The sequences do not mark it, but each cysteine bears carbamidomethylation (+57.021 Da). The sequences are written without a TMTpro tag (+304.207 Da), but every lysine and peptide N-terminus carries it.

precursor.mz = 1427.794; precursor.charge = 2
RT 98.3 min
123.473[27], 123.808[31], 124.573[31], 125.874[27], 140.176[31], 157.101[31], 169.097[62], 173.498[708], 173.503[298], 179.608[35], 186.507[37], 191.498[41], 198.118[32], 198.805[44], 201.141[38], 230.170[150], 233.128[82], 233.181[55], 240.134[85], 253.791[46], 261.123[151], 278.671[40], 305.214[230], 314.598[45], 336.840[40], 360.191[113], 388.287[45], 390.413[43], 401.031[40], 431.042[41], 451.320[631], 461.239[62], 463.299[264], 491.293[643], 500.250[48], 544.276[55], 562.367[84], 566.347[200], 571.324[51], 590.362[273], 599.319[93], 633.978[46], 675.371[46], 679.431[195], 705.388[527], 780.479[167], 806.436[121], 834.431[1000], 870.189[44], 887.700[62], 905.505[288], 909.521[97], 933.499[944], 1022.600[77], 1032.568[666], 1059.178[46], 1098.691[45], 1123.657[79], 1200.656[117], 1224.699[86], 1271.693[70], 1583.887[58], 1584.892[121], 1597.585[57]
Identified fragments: 169.097 is internal PA; 233.128 is internal PY-CO; 240.134 is internal PAA; 261.123 is internal PY; 305.214 is cleaved tag; 360.191 is internal PYV; 451.320 is y1; 461.239 is internal PYVT; 463.299 is a1; 491.293 is b1; 500.250 is internal PAAPY; 562.367 is a2; 566.347 is y2; 590.362 is b2; 599.319 is internal PAAPYV; 675.371 is internal PYVTTL; 679.431 is y3; 705.388 is b3; 780.479 is y4; 806.436 is a4; 834.431 is b4; 905.505 is a5; 909.521 is y5; 933.499 is b5; 1022.600 is y6; 1032.568 is b6; 1123.657 is y7; 1200.656 is b8; 1224.699 is y8; 1271.693 is b9; 1583.887 is y11
Candidate: WVDEVVPAAPYVTTLETLDK, probability 0.99
Modified residues: only the fixed ones
Elemental formula: C120[13C]14H210N24[15N]4O39
Monoisotopic mass: 2853.5661 Da
Bonds covered: 16 of 19
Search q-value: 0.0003
Protein: Ethanolamine-phosphate cytidylyltransferase (Pcyt2, O88637)
Taxon: Rattus norvegicus
Neutral mass: 2853.573 Da
Stretches of unproven order: P7-A8, P10-V12

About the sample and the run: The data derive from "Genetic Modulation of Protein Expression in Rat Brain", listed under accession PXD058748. The analysed material came from Rattus norvegicus. Sample conditions: material: whole brain. Digested with trypsin. Instrument: Orbitrap Fusion (fragmentation by HCD).